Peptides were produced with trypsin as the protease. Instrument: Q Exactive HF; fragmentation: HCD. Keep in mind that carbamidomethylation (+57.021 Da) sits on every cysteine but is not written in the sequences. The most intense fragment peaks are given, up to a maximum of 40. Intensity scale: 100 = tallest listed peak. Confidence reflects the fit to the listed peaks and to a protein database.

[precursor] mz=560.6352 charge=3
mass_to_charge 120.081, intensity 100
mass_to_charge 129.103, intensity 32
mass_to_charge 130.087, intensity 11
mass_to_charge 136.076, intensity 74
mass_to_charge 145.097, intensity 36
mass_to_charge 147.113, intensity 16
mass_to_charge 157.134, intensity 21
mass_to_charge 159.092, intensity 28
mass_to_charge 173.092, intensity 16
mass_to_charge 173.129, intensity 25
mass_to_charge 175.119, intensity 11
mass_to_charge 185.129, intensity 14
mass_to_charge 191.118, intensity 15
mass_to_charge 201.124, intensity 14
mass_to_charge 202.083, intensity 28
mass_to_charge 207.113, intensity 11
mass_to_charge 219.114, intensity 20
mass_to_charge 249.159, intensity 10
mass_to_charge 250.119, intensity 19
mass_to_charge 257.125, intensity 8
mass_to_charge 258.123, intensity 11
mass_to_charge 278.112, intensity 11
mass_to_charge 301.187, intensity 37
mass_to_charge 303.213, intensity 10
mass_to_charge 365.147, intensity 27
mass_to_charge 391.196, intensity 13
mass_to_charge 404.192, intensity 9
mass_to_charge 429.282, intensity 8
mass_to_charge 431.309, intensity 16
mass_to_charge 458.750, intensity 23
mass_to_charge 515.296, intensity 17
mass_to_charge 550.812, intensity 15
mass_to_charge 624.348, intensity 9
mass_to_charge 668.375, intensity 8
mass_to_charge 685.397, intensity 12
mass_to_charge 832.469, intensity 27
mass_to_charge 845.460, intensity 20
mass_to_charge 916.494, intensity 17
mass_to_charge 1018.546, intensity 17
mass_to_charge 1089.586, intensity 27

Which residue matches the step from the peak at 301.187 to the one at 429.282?
Measured gap 128.095 versus residue mass 128.095: a match to lysine (K).

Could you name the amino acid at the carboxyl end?
The residue is lysine (K).

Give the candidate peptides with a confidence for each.
ISNYLAWFQQKPGK [99%]

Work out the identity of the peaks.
[(120.081, "immonium F"), (129.103, "y1-H2O"), (130.087, "y1-NH3"), (136.076, "immonium Y"), (147.113, "y1"), (157.134, "LA-CO internal"), (159.092, "immonium W"), (173.129, "a2"), (185.129, "LA internal"), (201.124, "b2"), (202.083, "SN internal"), (250.119, "NY-CO internal"), (257.125, "QQ internal"), (258.123, "AW internal"), (278.112, "NY internal"), (301.187, "y3"), (365.147, "SNY internal"), (391.196, "NYL internal"), (404.192, "FQQ internal"), (429.282, "y4"), (668.375, "y6-NH3"), (685.397, "y6"), (832.469, "y7"), (1018.546, "y8"), (1089.586, "y9")]

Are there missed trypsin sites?
Zero missed sites.

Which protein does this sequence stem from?
Immunoglobulin kappa variable 1D-17 (IGKV1D-17, A0A075B6S4), residues 51 to 64; number of other genes with the same peptide: 1.